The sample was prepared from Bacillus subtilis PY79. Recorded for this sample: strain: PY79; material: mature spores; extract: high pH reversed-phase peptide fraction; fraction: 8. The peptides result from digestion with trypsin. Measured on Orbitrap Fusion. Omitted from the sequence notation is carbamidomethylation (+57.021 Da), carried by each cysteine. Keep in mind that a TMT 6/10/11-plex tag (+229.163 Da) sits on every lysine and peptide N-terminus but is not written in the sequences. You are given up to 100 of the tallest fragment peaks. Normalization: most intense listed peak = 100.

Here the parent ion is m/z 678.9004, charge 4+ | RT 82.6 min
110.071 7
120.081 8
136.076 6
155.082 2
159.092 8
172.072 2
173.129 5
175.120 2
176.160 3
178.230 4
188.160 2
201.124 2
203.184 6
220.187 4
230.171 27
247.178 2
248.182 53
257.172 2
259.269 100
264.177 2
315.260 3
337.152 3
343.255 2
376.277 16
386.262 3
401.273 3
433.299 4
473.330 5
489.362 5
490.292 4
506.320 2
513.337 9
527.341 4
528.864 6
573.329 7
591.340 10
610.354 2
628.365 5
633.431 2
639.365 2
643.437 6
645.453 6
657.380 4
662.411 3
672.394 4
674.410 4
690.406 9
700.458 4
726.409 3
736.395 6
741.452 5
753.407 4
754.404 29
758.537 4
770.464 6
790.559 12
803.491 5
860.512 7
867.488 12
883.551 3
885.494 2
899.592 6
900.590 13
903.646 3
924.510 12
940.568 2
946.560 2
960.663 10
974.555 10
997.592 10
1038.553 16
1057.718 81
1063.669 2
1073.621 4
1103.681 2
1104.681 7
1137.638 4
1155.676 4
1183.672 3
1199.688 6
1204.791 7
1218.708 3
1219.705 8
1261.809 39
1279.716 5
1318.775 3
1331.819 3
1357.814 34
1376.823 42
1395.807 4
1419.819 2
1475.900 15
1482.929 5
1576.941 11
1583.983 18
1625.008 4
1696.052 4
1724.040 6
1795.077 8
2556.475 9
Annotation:
- y1 +K, 376.277
- y3 +GK, 790.559
- y4 +I, 903.646
- y5 +G, 960.663
- y6 +P, 1057.718
- y7 +F, 1204.791
- y8 +G, 1261.809
- b2 +M[Oxidation]L, 490.292
- b3 +T, 591.340
- b4 +Y, 754.404
- b5 +I, 867.488
- b6 +G, 924.510
- b7 +N, 1038.553
- b3-64, 527.341
- b3-18, 573.329
- b4-64, 690.406
- b4-18, 736.395
- b5-64, 803.491
- b6-64, 860.512
- b7-64, 974.555
- b8-64, 1073.621
- a4, 726.409
- imm F, 120.081
- imm Y, 136.076
- intact tag, 230.171
Possible peptides:
  M[Oxidation]LTYIGNVTVNGFPGIGKK (confidence 98%)
PTMs: oxidation on M1
Chemical formula: C116[13C]12H209N26[15N]3O32S
Theoretical neutral mass: 2711.5653 Da
Error: +2.7 ppm
Backbone bonds with an ion: 13 of 18
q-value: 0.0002
Protein match: Pyruvate carboxylase (pyc, Q9KWU4)
Position in protein: 471-489
Observed mass: 2711.572 Da